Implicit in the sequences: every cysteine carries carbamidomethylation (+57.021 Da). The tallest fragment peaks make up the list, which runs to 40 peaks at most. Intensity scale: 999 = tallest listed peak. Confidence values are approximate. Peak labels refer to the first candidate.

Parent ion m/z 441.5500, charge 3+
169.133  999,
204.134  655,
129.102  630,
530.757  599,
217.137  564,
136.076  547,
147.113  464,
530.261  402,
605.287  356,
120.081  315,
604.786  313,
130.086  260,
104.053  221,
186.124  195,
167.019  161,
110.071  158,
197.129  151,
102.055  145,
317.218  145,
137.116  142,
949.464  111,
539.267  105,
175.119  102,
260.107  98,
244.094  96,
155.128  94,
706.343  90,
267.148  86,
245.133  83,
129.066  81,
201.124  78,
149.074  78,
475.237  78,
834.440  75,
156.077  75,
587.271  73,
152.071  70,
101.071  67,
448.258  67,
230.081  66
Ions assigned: 147.11 [y1]; 204.13 [y2]; 317.22 [y3]; 448.26 [y4]; 706.34 [y6]; 834.44 [y7]; 949.46 [y8]; 475.24 [y8++]; 539.27 [y9++]; 604.79 [y10++]; 245.13 [b2]; 129.10 [y1-H2O]; 130.09 [y1-NH3]; 186.12 [y2-H2O]; 530.26 [y9-H2O++]; 530.76 [y9-NH3++]; 217.14 [a2]; 244.09 [int. QD]; 260.11 [int. MQ]; 101.07 [imm. Q]; 102.06 [imm. E]; 104.05 [imm. M]; 605.29 [y10++ M+1]
Peptide: LMQDKEEMIGK as its M+1 isotope
Match confidence: 0.70
Also possible: LMQ(deam)DKEEMIGK 0.15
From protein: PRKC apoptosis WT1 regulator protein (PAWR, Q96IZ0)
Precursor neutral mass: 1321.628 Da (M+1 peak)

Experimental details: Biological source: Homo sapiens. Recorded for this sample: material: prostate tissue, formalin-fixed paraffin-embedded; method: Super-SILAC spike-in standard, SAX fractionation, Q Exactive; extract: whole cell protein extract, FASP digest. The protease used was trypsin. The spectra were recorded with HCD fragmentation.